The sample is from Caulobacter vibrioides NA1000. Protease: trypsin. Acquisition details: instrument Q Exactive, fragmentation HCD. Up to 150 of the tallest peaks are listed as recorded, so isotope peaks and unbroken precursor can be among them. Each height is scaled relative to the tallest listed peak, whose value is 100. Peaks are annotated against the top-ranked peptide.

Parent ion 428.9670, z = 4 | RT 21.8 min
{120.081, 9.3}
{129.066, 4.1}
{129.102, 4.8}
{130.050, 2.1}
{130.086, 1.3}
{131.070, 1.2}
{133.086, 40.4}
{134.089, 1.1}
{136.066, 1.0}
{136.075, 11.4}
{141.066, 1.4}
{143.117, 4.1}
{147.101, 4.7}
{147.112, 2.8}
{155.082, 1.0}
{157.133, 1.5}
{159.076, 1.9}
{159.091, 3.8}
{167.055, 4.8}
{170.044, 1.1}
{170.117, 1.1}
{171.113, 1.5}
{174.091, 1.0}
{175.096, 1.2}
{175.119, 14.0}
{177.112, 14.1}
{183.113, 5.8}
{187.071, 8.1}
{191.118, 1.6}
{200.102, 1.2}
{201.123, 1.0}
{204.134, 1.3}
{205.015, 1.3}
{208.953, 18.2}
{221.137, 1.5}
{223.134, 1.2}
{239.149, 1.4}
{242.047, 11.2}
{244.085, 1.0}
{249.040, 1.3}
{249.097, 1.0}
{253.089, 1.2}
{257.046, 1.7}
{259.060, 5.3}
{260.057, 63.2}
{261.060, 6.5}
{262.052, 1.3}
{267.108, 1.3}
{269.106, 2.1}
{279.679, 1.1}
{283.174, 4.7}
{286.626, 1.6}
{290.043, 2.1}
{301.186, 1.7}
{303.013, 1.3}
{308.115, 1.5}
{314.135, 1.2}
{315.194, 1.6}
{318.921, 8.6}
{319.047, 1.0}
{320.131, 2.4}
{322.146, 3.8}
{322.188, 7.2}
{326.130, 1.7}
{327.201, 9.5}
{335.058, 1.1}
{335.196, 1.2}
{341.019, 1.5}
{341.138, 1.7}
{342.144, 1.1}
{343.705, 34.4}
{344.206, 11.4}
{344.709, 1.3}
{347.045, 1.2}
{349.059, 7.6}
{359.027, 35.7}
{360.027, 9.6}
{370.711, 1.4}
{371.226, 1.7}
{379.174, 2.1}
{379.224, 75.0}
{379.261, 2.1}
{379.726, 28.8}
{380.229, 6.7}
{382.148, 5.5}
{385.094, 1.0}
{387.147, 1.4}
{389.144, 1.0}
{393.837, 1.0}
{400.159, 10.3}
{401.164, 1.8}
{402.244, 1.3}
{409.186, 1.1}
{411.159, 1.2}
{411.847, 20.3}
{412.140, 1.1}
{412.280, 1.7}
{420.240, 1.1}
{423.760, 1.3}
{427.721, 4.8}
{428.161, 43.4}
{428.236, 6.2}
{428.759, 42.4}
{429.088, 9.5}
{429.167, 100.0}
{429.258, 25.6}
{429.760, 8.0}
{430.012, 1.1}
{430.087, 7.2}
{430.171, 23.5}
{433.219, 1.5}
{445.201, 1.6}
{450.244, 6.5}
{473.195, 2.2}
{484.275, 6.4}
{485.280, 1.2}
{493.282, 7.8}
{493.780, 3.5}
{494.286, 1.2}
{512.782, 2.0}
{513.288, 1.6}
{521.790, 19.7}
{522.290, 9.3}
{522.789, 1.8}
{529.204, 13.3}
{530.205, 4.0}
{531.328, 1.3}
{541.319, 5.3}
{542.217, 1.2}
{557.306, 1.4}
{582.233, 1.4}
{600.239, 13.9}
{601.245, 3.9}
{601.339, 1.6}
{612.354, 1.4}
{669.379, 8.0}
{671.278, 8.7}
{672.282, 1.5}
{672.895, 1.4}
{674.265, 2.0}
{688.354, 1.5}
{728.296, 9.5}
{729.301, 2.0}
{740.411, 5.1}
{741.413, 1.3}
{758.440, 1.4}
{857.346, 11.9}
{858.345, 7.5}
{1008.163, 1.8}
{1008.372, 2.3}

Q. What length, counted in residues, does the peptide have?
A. A total of 16 residues.

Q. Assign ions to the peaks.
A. y1 +R 175.12 | y3(2+) +NR 223.13 | y4(2+) +I 279.68 | y5(2+) +A 315.19 | y6(2+) +G 343.71 | y7(2+) +A 379.22 | y9(2+) +EV 493.28 | y10(2+) +G 521.79 | y11(2+) +A 557.31 | b3 +DFH 400.16 | b4 +E 529.20 | b5 +A 600.24 | b6 +A 671.28 | b7 +G 728.30 | b8 +E 857.35 | y4-NH3 541.32 | y5-NH3 612.35 | y6-NH3 669.38 | y6-NH3(2+) 335.20 | y7-NH3 740.41 | y7-NH3(2+) 370.71 | y8-NH3(2+) 420.24 | y9-H2O(2+) 484.28 | y10-H2O(2+) 512.78 | b3-H2O 382.15 | b5-H2O 582.23 | int(AG) 129.07 | int(VA-CO) 143.12 | int(GE-CO) 159.08 | int(VA) 171.11 | int(GE) 187.07 | int(AAG) 200.10 | int(HE-H2O) 249.10 | int(HE) 267.11 | immonium F 120.08 | y6(2+) 13C 344.21 | y6(2+) 13C2 344.71 | y7(2+) 13C 379.73 | y7(2+) 13C2 380.23 | b3 13C 401.16 | y9(2+) 13C 493.78 | y9(2+) 13C2 494.29 | y10-H2O(2+) 13C 513.29 | y10(2+) 13C 522.29 | y10(2+) 13C2 522.79 | b4 13C 530.21 | b5 13C 601.25 | b6 13C 672.28 | b7 13C 729.30 | y7-NH3 13C 741.41 | b8 13C 858.35

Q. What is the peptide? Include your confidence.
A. DFHEAAGEVAGAINRR, confident

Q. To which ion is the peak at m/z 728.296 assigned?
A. The signal at m/z 728.296 corresponds to b7, namely the first 7 residues (DFHEAAG), charge 1+.

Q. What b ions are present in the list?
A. b3, b4, b5, b6, b7 and b8.

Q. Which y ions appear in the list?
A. y1, y3, y4, y5, y6, y7, y9, y10 and y11.